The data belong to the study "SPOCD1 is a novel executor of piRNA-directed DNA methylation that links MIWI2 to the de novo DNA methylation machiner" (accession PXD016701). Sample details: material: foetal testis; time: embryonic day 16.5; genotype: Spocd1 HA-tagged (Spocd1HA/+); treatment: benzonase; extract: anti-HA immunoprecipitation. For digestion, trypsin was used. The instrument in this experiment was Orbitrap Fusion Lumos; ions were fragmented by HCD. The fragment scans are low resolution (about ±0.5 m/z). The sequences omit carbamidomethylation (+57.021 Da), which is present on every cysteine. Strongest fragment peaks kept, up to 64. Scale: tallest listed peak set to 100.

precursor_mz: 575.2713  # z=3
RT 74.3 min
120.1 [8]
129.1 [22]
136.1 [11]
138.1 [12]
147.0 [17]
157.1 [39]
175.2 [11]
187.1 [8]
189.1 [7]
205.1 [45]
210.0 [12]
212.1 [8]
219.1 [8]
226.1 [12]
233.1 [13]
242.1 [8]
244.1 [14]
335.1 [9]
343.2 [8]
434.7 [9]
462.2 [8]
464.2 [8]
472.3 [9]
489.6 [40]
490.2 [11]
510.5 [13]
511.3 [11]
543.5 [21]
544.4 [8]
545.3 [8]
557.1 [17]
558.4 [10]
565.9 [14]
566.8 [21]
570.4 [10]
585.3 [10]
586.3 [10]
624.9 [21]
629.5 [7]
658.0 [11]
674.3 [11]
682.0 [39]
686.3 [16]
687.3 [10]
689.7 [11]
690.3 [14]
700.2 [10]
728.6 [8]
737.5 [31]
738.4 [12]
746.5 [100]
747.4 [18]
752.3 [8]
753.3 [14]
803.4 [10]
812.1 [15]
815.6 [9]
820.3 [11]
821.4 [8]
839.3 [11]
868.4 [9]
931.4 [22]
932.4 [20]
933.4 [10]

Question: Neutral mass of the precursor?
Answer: By the relation M = (m/z − 1.00728) × 3, M is 1722.792 Da.

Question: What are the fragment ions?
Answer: 175.2 = y1 +R; 335.1 = y2 +C; 464.2 = y3 +E; 820.3 = y6 +DKL; 624.9 = y10(2+); 682.0 = y11(2+) +N; 746.5 = y12(2+) +E; 812.1 = y13(2+) +M; 233.1 = b2 +TM; 157.1 = y1-H2O; 737.5 = y12-H2O(2+); 557.1 = b5-H2O; 205.1 = a2; 510.5 = b9(2+) or y8(2+); 686.3 = b6-H2O or b12-H2O(2+)

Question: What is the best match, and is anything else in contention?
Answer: TMENVESLDKLECR
Confidence: very high, 99%

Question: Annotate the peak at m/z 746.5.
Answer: What appears at m/z 746.5 is y12(2+), namely the last 12 residues (ENVESLDKLECR), charge 2+.

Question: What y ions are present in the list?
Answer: y1, y2, y3, y6, y10, y11, y12 and y13.